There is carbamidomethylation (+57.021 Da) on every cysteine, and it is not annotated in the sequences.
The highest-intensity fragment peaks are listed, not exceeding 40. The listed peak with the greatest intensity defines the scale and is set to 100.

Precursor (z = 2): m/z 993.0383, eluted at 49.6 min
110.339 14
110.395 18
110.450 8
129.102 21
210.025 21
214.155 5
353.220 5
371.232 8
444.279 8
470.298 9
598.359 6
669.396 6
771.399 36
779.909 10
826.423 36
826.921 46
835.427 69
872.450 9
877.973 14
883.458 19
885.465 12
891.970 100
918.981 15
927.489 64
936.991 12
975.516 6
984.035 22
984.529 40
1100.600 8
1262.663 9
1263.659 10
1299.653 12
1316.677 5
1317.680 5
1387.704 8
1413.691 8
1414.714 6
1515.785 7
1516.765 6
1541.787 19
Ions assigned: b15^2+ = 891.970 | b14^2+ = 835.427 | b16^2+ = 927.489 | b14-NH3^2+ = 826.921 | precursor-NH3^2+ = 984.529 | b14-H2O^2+ = 826.423 | b13^2+ = 771.399 | precursor-H2O^2+ = 984.035 | b15-NH3^2+ = 883.458 | b13 = 1541.787 | b16-NH3^2+ = 918.981 | b11 = 1299.653 | b8 = 885.465 | b4 = 470.298 | y15^2+ = 872.450 | b3 = 371.232 | y12 = 1387.704 | y9 = 1100.600 | b12 = 1413.691 | y4 = 444.279 | y13 = 1515.785 | b5 = 598.359 | b6 = 669.396 | y11 isotope = 1317.680 | y11 = 1316.677 | b3-H2O = 353.220
Leading candidate: KLEVQATDREENKQIAL - 0.99
Formula: C84H145N25O30 | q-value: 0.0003 | Source protein: DNA topoisomerase 1 (TOP1, P11387) | Protein's organism: Homo sapiens | Observed mass: 1984.062 Da | Termini: one end was not made by the enzyme | Order not fixed by the main ion series: K1-L2, T7-D8, R9-E11

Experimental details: Taxon: Homo sapiens. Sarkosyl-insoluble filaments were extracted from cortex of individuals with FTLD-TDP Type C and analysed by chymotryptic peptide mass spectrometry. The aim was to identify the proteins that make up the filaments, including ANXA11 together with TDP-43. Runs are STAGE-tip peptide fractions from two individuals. Sample details: material: prefrontal cortex, sarkosyl-insoluble filament extract; clinical group: FTLD-TDP type C; extract: sarkosyl-insoluble, chymotrypsin digest; fraction: 2. The peptides come from proteins digested with chymotrypsin. Fragment spectra were generated by HCD and measured on Q Exactive Plus.